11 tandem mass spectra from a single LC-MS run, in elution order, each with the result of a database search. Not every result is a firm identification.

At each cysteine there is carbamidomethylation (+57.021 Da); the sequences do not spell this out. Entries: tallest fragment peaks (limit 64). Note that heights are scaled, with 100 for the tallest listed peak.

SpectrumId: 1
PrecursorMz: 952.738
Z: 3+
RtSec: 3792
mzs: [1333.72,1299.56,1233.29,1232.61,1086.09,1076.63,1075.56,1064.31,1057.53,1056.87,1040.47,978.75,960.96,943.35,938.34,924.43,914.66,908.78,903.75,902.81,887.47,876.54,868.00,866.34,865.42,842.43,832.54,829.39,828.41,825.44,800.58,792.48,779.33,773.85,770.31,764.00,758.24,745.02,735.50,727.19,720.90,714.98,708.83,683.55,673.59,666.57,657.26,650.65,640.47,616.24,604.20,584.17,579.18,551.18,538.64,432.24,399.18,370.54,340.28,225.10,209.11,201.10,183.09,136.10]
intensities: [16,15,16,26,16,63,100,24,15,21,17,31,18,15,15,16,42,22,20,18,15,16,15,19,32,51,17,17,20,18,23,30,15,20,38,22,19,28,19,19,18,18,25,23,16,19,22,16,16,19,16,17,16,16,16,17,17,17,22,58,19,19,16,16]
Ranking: {"HSDS[Phospho]YSDNETNHTNVPISSTGGTNNK": "45%", "HSDSYS[Phospho]DNETNHTNVPISSTGGTNNK": "25%", "HSDSYSDNET[Phospho]NHTNVPISSTGGTNNK": "10%", "HSDSYSDNETNHT[Phospho]NVPISSTGGTNNK": "5%"}
The site of the modification is ambiguous.
Assigned peaks (first sequence): 136.10 = imm Y; 225.10 = b2; 340.28 = b3; 764.00 = y15++; 865.42 = y9; 866.34 = y9 isotope; 978.75 = y10; 1057.53 = y11-H2O; 1075.56 = y11; 1076.63 = y11 isotope; 1232.61 = b23-H2O++ or b11-H3PO4

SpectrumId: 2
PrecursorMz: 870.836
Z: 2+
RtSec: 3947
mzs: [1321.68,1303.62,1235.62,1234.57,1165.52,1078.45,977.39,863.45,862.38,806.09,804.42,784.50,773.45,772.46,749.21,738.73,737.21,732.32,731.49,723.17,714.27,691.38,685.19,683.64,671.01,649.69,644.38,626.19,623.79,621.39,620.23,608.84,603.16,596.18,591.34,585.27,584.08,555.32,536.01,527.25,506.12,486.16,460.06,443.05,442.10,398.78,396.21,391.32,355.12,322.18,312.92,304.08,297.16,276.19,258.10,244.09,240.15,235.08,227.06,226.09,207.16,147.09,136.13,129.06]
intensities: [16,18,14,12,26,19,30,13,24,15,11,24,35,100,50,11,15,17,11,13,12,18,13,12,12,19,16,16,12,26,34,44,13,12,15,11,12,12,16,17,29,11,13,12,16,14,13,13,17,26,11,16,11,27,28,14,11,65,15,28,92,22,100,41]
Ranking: {"YASSS[Phospho]STDIENDDEK": "45%", "YASS[Phospho]SSTDIENDDEK": "35%", "YAS[Phospho]SSSTDIENDDEK": "10%", "YASSSS[Phospho]TDIENDDEK": "5%"}
The site of the modification is ambiguous.
Assigned peaks (first sequence): 129.06 = y1-H2O; 147.09 = y1; 207.16 = a2; 235.08 = b2; 258.10 = y2-H2O; 276.19 = y2; 304.08 = b3-H2O; 322.18 = b3; 391.32 = y3; 506.12 = y4; 620.23 = y5; 749.21 = y6; 862.38 = y7; 863.45 = y7 isotope; 977.39 = y8; 1078.45 = y9; 1165.52 = y10; 1234.57 = y11-H3PO4

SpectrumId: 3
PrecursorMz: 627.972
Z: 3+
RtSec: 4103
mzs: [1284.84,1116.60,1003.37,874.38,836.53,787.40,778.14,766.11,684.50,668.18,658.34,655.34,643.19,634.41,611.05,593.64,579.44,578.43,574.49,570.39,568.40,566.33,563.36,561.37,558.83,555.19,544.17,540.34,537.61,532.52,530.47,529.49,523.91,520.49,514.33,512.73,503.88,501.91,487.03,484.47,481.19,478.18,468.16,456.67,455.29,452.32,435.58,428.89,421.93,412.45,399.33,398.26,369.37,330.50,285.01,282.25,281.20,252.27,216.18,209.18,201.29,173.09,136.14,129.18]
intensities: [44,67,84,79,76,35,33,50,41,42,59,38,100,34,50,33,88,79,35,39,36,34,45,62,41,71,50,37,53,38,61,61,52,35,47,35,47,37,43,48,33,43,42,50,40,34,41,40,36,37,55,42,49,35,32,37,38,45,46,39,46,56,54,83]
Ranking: {"LSSET[Phospho]PALESEGPQTKK": "65%", "LSS[Phospho]ETPALESEGPQTKK": "30%", "LS[Phospho]SETPALESEGPQTKK": "5%"}
The site of the modification is ambiguous.
Assigned peaks (first sequence): 173.09 = a2; 532.52 = y14+++; 558.83 = y10++; 561.37 = y15+++; 643.19 = y12++; 658.34 = y6; 766.11 = b7; 787.40 = y7; 874.38 = y8; 1003.37 = y9; 1116.60 = y10

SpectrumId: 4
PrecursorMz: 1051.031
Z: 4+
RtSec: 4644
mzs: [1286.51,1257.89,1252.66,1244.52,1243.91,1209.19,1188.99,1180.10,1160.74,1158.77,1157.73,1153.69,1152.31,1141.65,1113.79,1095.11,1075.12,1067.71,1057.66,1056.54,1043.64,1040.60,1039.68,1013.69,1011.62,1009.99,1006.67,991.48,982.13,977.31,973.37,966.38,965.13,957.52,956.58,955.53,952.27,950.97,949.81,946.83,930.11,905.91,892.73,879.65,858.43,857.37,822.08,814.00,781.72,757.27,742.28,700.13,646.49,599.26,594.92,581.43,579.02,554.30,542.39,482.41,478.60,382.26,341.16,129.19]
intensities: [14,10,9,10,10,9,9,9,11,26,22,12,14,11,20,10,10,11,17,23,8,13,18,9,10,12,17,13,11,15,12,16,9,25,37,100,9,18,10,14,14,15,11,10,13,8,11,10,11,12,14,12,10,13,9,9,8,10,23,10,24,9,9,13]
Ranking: {"S[Phospho]KTS[Phospho]PIISTAHTPQQVAQSPKAPAQETVTTPTSKPAQAR": "15%", "SKTS[Phospho]PIISTAHTPQQVAQS[Phospho]PKAPAQETVTTPTSKPAQAR": "10%", "SKTS[Phospho]PIISTAHT[Phospho]PQQVAQSPKAPAQETVTTPTSKPAQAR": "10%", "S[Phospho]KTSPIISTAHTPQQVAQS[Phospho]PKAPAQETVTTPTSKPAQAR": "5%"}
The site of the modification is ambiguous.
Assigned peaks (first sequence): 542.39 = y5; 757.27 = y7 or b6-NH3; 858.43 = y8; 905.91 = b25+++ or b17-H3PO4++; 955.53 = y9; 956.58 = y9 isotope; 991.48 = y19++; 1056.54 = y10; 1057.66 = y10 isotope; 1157.73 = y11; 1286.51 = b12-H3PO4

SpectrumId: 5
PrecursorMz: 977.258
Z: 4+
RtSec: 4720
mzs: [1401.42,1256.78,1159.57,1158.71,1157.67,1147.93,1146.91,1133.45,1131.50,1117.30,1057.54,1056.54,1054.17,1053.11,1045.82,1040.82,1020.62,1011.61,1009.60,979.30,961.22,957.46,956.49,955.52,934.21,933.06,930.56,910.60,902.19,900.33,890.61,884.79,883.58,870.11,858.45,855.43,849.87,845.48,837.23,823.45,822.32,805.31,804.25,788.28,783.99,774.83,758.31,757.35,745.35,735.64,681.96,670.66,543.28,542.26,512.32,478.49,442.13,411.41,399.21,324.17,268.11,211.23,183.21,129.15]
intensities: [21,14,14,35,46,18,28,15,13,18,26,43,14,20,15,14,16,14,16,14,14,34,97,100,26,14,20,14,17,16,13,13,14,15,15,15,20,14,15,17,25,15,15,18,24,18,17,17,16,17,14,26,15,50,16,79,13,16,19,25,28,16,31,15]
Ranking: {"TSPIISTAHTPQQVAQS[Phospho]PKAPAQETVTTPTSKPAQAR": "60%", "TSPIISTAHTPQQVAQSPKAPAQET[Phospho]VTTPTSKPAQAR": "20%"}
The site of the modification is ambiguous.
Assigned peaks (first sequence): 268.11 = b3-H2O; 399.21 = b4; 478.49 = y9++; 512.32 = b5; 542.26 = y5; 543.28 = y5 isotope; 681.96 = b13++; 757.35 = y7; 858.45 = y8; 955.52 = y9; 1009.60 = b10; 1056.54 = y10; 1057.54 = y10 isotope; 1146.91 = b22++; 1157.67 = y11; 1158.71 = y11 isotope; 1256.78 = y12

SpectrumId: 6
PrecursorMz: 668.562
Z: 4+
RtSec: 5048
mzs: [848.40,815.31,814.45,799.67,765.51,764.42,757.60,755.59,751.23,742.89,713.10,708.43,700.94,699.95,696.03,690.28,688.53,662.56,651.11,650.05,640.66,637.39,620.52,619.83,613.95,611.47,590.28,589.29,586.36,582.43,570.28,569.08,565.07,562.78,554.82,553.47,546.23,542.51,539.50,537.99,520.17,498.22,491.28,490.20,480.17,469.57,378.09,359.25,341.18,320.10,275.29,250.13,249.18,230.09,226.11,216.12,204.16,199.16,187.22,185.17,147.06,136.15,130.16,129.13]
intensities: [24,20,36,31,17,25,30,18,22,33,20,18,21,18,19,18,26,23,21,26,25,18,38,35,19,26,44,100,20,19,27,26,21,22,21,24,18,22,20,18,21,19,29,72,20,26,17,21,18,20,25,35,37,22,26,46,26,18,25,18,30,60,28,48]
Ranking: {"SKS[Phospho]NANASWKDDELQNDVVGSAAGK": "70%", "SKSNANAS[Phospho]WKDDELQNDVVGSAAGK": "25%"}
The site of the modification is ambiguous.
Assigned peaks (first sequence): 129.13 = y1-H2O; 147.06 = y1; 204.16 = y2; 216.12 = b2; 249.18 = b4++; 275.29 = y3; 480.17 = b4-NH3; 490.20 = y6; 491.28 = y6 isotope; 586.36 = b11-H3PO4++; 589.29 = y7; 590.28 = y7 isotope; 688.53 = y8; 708.43 = b13-H3PO4++; 799.67 = b22+++

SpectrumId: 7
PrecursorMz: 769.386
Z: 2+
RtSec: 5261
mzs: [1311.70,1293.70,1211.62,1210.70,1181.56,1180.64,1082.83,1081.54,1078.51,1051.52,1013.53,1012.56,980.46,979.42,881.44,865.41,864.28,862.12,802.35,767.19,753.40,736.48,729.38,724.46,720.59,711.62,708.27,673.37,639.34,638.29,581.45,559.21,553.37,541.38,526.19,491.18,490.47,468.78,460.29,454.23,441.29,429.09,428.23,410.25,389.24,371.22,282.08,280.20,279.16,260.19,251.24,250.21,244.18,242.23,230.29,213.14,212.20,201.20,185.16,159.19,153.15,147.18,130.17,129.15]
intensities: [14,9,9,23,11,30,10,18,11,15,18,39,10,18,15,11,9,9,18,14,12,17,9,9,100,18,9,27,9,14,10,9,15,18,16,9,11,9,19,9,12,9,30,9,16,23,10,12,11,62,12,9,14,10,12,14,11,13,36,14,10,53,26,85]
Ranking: {"KTES[Phospho]PLENVAELK": "99%"}
Assigned peaks: 129.15 = y1-H2O; 147.18 = y1; 212.20 = b2-H2O; 213.14 = b2-NH3; 230.29 = b2; 242.23 = y2-H2O; 260.19 = y2; 371.22 = y3-H2O; 389.24 = y3; 428.23 = b4-H3PO4; 429.09 = b4-H3PO4 isotope; 441.29 = b8-H3PO4++; 460.29 = y4; 526.19 = b4; 541.38 = y5-H2O or y10-H3PO4++; 559.21 = y5; 638.29 = b6-H3PO4; 673.37 = y6; 720.59 = precursor-H3PO4++; 802.35 = y7; 865.41 = b7; 881.44 = b8-H3PO4; 979.42 = b8; 1012.56 = y9; 1013.53 = y9 isotope; 1051.52 = b10-H3PO4; 1078.51 = b9; 1081.54 = y10-H3PO4; 1180.64 = b11-H3PO4; 1181.56 = b11-H3PO4 isotope; 1210.70 = y11-H3PO4; 1211.62 = y11-H3PO4 isotope; 1293.70 = b12-H3PO4; 1311.70 = y12-H3PO4

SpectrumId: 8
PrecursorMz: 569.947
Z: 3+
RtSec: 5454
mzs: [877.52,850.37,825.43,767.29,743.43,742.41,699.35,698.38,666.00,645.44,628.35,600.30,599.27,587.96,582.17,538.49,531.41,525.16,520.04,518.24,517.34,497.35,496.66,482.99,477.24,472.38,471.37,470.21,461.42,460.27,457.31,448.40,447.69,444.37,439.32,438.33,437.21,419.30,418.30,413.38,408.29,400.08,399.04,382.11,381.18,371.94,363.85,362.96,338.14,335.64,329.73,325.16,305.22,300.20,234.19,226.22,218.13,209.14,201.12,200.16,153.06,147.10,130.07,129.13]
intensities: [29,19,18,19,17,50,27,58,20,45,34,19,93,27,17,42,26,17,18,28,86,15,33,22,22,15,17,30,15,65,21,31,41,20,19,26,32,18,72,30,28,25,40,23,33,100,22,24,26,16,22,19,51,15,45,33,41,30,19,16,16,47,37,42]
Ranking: {"NFHAEVST[Phospho]PQVLSAK": "85%", "NFHAEVS[Phospho]TPQVLSAK": "15%"}
The site of the modification is ambiguous.
Assigned peaks (first sequence): 129.13 = y1-H2O; 147.10 = y1; 153.06 = y3++; 200.16 = y2-H2O or b3++; 201.12 = y2-NH3; 218.13 = y2; 234.19 = a2; 300.20 = b5++; 305.22 = y3; 371.94 = y7++; 381.18 = b3-H2O; 413.38 = y8-H3PO4++; 418.30 = y4; 419.30 = y4 isotope; 470.21 = b4; 517.34 = y5; 518.24 = y5 isotope; 599.27 = b5; 600.30 = b5 isotope; 645.44 = y6; 698.38 = b6; 699.35 = b6 isotope; 742.41 = y7; 743.43 = y7 isotope

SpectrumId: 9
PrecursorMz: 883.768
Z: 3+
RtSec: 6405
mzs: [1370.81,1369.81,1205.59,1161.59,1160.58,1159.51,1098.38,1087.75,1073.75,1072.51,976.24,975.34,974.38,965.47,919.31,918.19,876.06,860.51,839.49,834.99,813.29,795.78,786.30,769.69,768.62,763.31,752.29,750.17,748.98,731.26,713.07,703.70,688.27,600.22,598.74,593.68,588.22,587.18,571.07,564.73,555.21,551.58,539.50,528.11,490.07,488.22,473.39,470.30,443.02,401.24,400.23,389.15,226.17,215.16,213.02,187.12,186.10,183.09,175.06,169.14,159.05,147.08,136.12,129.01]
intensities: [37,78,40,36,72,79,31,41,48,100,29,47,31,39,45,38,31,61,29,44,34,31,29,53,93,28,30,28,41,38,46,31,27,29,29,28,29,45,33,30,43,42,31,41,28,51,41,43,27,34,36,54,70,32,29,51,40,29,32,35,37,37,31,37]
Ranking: {"VSGEDVIIGKTT[Phospho]PISPDEEELGQR": "75%", "VSGEDVIIGKT[Phospho]TPISPDEEELGQR": "15%", "VSGEDVIIGKTTPIS[Phospho]PDEEELGQR": "10%"}
The site of the modification is ambiguous.
Assigned peaks (first sequence): 159.05 = a2; 175.06 = y1; 187.12 = b2; 473.39 = y4; 488.22 = b5; 587.18 = b6; 731.26 = y6; 813.29 = b8; 860.51 = y7; 919.31 = y16++; 975.34 = y8 or y17++; 1072.51 = y9; 1159.51 = y10; 1160.58 = y10 isotope; 1369.81 = y12; 1370.81 = y12 isotope

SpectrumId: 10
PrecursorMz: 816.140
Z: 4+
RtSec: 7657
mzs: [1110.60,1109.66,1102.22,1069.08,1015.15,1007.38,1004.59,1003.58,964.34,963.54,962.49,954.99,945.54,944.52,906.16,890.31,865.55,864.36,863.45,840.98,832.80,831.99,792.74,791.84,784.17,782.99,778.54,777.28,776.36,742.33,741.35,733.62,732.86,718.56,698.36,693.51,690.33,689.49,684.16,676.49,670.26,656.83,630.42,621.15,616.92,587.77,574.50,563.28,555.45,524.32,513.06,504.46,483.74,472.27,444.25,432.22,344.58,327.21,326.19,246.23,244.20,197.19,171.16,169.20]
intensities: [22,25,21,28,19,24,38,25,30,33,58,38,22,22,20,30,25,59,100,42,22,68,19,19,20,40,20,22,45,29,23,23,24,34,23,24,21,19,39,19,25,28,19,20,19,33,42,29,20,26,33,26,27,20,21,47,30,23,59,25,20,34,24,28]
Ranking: {"HS[Phospho]QSRAFLSEDGSPTPVEFFVSSDAASVVK": "50%", "HSQS[Phospho]RAFLSEDGSPTPVEFFVSSDAASVVK": "30%", "HSQSRAFLS[Phospho]EDGSPTPVEFFVSSDAASVVK": "15%"}
The site of the modification is ambiguous.
Assigned peaks (first sequence): 246.23 = y2; 432.22 = y4; 504.46 = b8++; 563.28 = b10-H3PO4++; 574.50 = y6; 693.51 = y13++; 698.36 = b12++; 718.56 = b19+++; 741.35 = b14-H3PO4++; 776.36 = y8; 777.28 = y8 isotope; 831.99 = b15-H2O++; 840.98 = b15++; 863.45 = y9; 864.36 = y9 isotope; 890.31 = y17++ or b17-H3PO4++; 944.52 = y10-H2O; 962.49 = y10; 963.54 = y10 isotope; 1003.58 = b18++; 1007.38 = b8; 1109.66 = y11; 1110.60 = y11 isotope

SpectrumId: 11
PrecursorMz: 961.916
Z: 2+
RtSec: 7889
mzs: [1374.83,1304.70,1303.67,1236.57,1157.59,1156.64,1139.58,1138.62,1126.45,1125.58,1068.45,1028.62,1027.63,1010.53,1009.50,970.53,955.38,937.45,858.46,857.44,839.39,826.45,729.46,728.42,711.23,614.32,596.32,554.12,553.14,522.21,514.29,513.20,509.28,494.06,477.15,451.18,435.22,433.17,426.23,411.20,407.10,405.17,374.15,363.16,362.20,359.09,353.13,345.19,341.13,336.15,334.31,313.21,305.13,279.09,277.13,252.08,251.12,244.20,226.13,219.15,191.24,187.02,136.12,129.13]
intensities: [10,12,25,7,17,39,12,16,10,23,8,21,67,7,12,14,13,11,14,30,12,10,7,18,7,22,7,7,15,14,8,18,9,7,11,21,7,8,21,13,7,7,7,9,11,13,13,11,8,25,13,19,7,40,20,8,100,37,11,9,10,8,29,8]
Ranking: {"DYGDAFEGIENTSLS[Phospho]PK": "99%"}
Assigned peaks: 129.13 = y1-H2O; 136.12 = imm Y; 226.13 = y2-H2O; 244.20 = y2; 251.12 = a2; 279.09 = b2; 313.21 = y3-H3PO4; 336.15 = b3; 411.20 = y3; 426.23 = y4-H3PO4; 433.17 = b4-H2O; 451.18 = b4; 522.21 = b5; 614.32 = y6-H3PO4; 728.42 = y7-H3PO4; 729.46 = y7-H3PO4 isotope; 826.45 = y7; 857.44 = y8-H3PO4; 858.46 = y8-H3PO4 isotope; 937.45 = y8-H2O; 955.38 = y8; 970.53 = y9-H3PO4; 1027.63 = y10-H3PO4; 1028.62 = y10-H3PO4 isotope; 1068.45 = y9; 1125.58 = y10; 1126.45 = y10 isotope; 1156.64 = y11-H3PO4; 1157.59 = y11-H3PO4 isotope; 1236.57 = y11-H2O; 1303.67 = y12-H3PO4; 1304.70 = y12-H3PO4 isotope; 1374.83 = y13-H3PO4

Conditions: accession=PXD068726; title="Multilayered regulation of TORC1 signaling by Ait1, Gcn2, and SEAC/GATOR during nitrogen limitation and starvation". The sample is from Saccharomyces cerevisiae. Digested with trypsin. Mass spectrometer used: Orbitrap Fusion Lumos. Fragment masses are of low resolution, good to about 0.5 m/z.